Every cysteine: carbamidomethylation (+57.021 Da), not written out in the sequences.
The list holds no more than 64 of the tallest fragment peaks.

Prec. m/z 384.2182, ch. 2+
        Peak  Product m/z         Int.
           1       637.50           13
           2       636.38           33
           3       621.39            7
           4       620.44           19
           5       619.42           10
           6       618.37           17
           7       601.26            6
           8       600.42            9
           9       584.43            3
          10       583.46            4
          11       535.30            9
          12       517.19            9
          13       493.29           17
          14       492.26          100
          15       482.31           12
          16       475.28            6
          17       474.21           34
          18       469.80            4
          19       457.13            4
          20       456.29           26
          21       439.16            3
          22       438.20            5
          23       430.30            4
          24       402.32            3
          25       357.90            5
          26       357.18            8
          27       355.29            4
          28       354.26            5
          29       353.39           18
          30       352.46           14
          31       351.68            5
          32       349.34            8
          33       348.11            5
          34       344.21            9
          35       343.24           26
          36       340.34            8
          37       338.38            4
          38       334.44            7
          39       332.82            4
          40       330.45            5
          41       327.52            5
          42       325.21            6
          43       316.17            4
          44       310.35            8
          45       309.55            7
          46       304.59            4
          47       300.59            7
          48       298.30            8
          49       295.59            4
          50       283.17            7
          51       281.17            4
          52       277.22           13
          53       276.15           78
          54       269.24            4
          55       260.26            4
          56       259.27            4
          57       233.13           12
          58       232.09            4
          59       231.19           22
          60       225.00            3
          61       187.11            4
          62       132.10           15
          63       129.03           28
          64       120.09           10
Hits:
#1 FKTGTTL (0.95)
Chemical formula: C35H58N8O11
From protein: C4b-binding protein alpha chain (C4BPA, P04003)
Peptide ends: one end was not made by the enzyme
Order not shown by the fragments: T3-T5
Matched peaks: 492.26 y5; 276.15 b2; 636.38 b6; 620.44 y6; 493.29 y5 iso1; 618.37 b6-H2O; 132.10 y1; 637.50 b6 iso1; 233.13 y2; 517.19 b5-H2O; 535.30 b5; 349.34 a3; 621.39 y6 iso1; 316.17 y3-H2O

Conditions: The material is from Homo sapiens. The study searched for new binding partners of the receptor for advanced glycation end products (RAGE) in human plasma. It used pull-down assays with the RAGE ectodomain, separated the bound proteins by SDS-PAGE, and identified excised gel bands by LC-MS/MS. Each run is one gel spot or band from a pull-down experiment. Sample details: material: plasma; extract: pull-down eluate, SDS-PAGE gel band, trypsin and chymotrypsin in-gel digest; fraction: gel spot 36. Protease used: trypsin. Spectra were acquired by CID fragmentation; the instrument was LTQ Orbitrap. Low-resolution MS/MS; allow 0.5 m/z on fragment masses.